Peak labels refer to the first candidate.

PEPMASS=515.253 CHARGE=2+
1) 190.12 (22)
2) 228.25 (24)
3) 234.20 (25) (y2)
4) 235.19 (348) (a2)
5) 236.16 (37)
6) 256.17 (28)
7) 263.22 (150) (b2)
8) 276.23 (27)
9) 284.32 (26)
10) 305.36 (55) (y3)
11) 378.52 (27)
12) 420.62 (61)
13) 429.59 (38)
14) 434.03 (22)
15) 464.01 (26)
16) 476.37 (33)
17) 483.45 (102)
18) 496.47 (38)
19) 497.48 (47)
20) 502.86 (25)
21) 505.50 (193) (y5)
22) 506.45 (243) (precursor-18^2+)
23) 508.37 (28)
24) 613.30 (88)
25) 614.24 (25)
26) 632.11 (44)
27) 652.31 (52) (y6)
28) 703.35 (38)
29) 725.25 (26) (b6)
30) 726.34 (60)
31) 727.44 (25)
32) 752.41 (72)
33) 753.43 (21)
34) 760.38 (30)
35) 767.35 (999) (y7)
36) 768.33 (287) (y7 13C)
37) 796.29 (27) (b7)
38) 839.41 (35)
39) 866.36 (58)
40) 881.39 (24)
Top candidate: YVDM[Oxidation]SIASK, probability 0.90
Modified residues: oxidation on M4 | Matched intensity: 68% | Bonds covered: 5 of 8 | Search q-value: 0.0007 | Source protein: Oligomycin sensitivity conferral protein (BEMITA_LOCUS4477, A0A9P0A8A5) | Residues: 189-197 | Taxon: Bemisia tabaci | Order not fixed by the main ion series: Y1-V2, S5-I6, S8-K9

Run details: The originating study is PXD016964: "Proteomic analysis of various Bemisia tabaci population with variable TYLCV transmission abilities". Species of origin: Bemisia tabaci. Conditions of this sample: material: whole adult insects; medium: cotton seedlings. Peptides were produced with trypsin as the protease. The peptides were measured on LTQ Orbitrap Velos. The fragment scans are low resolution (about ±0.5 m/z).